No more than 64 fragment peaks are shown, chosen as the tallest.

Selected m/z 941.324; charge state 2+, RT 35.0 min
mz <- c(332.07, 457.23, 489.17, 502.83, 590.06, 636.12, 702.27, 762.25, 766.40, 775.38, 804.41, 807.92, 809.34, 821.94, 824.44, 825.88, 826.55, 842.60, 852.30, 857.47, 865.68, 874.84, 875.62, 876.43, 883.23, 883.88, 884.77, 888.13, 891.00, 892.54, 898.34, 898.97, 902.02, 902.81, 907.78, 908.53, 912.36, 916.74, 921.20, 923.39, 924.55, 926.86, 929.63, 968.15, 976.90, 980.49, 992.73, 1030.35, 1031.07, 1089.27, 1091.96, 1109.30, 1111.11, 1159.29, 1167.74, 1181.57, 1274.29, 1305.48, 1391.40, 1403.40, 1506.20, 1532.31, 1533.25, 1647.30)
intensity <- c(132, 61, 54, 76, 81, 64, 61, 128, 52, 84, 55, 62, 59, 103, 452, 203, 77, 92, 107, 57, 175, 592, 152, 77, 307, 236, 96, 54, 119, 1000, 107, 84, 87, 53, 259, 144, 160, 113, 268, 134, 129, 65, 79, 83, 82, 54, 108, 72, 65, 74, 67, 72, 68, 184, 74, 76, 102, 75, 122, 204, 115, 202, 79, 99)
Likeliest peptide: LFDDS[+79.9663]DEKEDEEDTD
P(correct): 99%
Modified residues: phosphorylation on S5
Molecular formula: C72H105N16O41P
Calculated mass: 1880.6361 Da
Share of listed intensity explained: 50%
Bonds covered: 11 of 14
Neutral mass: 1880.633 Da
Cleavage: one end was not made by the enzyme
Stretches of unproven order: L1-D3, S5-D6
Labelled peaks:
852.30  y7+
1109.30  y9+
1391.40  y11+
1506.20  y12+
902.02  b7+
1030.35  b8+
1159.29  b9+
1274.29  b10+
1403.40  b11+
702.27  b11++
1532.31  b12+
1647.30  b13+
824.44  b13++
874.84  b14++
332.07  y3-H2O+
590.06  y5-H2O+
762.25  y13-H3PO4++
804.41  b7-H3PO4+
1305.48  b11-H3PO4+
775.38  b13-H3PO4++
825.88  b14-H3PO4++
892.54  parent-H3PO4++
1533.25  b12+ isotope

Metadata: Derived from Mus musculus. The sample: run type: fraction series; material: testis; extract: phosphopeptides, SCX-IMAC enrichment; fraction: 12. Peptides were generated by digestion with trypsin. Which instrument and fragmentation? LTQ Orbitrap and CID. Fragment tolerance: 0.5 m/z.